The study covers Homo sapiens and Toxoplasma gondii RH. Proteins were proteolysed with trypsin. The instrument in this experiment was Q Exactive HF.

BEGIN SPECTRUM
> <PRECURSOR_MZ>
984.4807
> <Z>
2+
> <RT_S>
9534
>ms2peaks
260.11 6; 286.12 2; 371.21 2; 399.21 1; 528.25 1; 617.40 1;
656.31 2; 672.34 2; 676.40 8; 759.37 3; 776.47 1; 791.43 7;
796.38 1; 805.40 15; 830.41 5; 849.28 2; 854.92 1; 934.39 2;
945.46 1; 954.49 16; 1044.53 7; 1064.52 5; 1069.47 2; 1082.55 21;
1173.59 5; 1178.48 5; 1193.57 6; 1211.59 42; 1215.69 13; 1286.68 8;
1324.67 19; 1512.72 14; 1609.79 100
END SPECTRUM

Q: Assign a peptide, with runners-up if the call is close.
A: MQVPGMIEQYDTTVTVR, 99%

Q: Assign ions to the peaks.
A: [(260.11, "b2"), (286.12, "internal-PGM"), (399.21, "internal-PGMI"), (528.25, "internal-PGMIE"), (656.31, "internal-PGMIEQ"), (676.40, "y6"), (791.43, "y7"), (805.40, "y14^2"), (954.49, "y8"), (1082.55, "y9"), (1193.57, "y10-18"), (1211.59, "y10"), (1324.67, "y11"), (1609.79, "y14")]

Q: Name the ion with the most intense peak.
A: Peak at m/z 1609.79, assigned y14: the last 14 residues (PGMIEQYDTTVTVR), charge 1+.